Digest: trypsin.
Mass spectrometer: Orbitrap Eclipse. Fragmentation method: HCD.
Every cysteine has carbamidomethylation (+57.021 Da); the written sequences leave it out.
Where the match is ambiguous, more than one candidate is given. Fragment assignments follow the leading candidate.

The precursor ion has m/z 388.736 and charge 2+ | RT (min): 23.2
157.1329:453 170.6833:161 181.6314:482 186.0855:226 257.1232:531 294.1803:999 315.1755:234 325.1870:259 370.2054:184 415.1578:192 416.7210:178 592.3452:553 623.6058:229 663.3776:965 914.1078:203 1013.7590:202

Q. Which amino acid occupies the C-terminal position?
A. Lysine, K.

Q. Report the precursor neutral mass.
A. 775.457 Da, the result of (m/z minus 1.00728) times 2.

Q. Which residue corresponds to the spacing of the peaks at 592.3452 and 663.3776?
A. The step is 71.0324; alanine (A) has residue mass 71.0371 and matches it.

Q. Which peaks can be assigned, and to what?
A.
  294.1803 y2
  592.3452 y5
  663.3776 y6
  370.2054 b4
  157.1329 a2
  186.0855 int AN
  257.1232 int ANA

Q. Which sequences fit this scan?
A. IANAIFK
Est. probability: 0.98

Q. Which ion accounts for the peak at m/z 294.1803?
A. Identity of m/z 294.1803: y2 - the last 2 residues (FK), charge 1+.

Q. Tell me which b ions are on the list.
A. b4.